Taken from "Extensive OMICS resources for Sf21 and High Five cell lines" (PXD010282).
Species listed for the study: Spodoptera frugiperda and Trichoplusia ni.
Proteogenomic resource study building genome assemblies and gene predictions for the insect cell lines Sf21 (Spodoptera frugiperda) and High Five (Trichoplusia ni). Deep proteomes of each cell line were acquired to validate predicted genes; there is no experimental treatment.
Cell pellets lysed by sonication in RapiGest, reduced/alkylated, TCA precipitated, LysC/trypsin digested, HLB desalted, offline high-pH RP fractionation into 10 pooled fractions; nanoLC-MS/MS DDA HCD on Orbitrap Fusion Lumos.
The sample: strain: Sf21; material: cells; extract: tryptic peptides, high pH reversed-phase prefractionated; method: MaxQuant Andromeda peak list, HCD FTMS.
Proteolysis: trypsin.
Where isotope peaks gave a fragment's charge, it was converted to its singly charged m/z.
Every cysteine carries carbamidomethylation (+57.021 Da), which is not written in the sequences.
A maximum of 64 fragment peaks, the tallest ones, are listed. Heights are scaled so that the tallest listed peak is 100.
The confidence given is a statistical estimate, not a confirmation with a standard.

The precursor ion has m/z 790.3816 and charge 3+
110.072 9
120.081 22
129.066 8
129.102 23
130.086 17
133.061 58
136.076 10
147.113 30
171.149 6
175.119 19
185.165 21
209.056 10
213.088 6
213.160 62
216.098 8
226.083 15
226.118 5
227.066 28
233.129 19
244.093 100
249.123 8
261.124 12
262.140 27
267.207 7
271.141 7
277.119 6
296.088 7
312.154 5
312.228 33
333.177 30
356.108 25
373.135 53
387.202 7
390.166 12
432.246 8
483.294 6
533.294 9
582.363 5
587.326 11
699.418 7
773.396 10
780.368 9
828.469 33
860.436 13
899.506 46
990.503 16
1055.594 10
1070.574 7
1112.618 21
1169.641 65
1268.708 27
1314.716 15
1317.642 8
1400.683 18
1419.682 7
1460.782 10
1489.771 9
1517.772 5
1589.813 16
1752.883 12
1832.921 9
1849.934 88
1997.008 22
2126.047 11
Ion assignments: 147.113: y1 +K | 262.140: y2 +D | 333.177: y3 +A | 432.246: y4 +V | 533.294: y5 +T | 860.436: y8 +PTE | 1070.574: y10 +PL | 1460.782: y13 +FSR | 1589.813: y14 +E | 1752.883: y15 +Y | 1849.934: y16 +P | 1997.008: y17 +F | 2126.047: y18 +E | 244.093: b2 +DQ | 373.135: b3 +E | 129.102: y1-H2O | 130.086: y1-NH3 | 1832.921: y16-NH3 | 226.083: b2-H2O | 227.066: b2-NH3 | 356.108: b3-NH3 | 216.098: a2 | 233.129: internal PY-CO | 249.123: internal EF-CO | 261.124: internal PY | 277.119: internal EF | 390.166: internal PYE | 780.368: internal PYEFSR | 120.081: immonium F | 136.076: immonium Y
Likeliest peptide: DQEFPYEFSRPLPTETVADK 0.99
Modified residues: none
Theoretical neutral mass: 2368.1223 Da
Mass error: +0.3 ppm
Backbone bonds with an ion: 13 of 19
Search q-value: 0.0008
From protein: Large ribosomal subunit protein mL42 (SFRICE_009326, A0A2H1X136)
Residues: 38-57
Observed mass: 2368.123 Da
Stretches of unproven order: D1-Q2, F8-R10, P11-L12, P13-E15